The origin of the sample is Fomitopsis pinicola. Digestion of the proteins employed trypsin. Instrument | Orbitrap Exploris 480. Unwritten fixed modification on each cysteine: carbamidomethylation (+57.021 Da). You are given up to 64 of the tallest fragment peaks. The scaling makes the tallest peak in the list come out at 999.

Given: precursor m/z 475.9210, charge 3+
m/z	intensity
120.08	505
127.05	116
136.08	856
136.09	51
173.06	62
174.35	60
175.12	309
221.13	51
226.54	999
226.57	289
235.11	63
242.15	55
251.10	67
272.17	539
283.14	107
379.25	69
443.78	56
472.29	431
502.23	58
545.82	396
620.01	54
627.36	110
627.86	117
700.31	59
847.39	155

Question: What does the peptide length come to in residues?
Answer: A total of 12 residues.

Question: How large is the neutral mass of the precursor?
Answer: 1424.741 Da, where the mass equals 3 times (m/z − 1.00728).

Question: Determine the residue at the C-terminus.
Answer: It is arginine (R).

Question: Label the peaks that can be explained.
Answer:
* 175.12 = y1 +R
* 379.25 = y6(2+)
* 443.78 = y7(2+) +E
* 472.29 = y8(2+) +G
* 545.82 = y9(2+) +F
* 627.36 = y10(2+) +Y
* 173.06 = b2 +GD
* 120.08 = immonium F
* 136.08 = immonium Y
* 627.86 = y10(2+)+i

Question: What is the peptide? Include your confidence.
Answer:
1. GDYFGELSLLRR: near certain

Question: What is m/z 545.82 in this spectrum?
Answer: Ion y9(2+) is the peak at m/z 545.82: the last 9 residues (FGELSLLRR), charge 2+.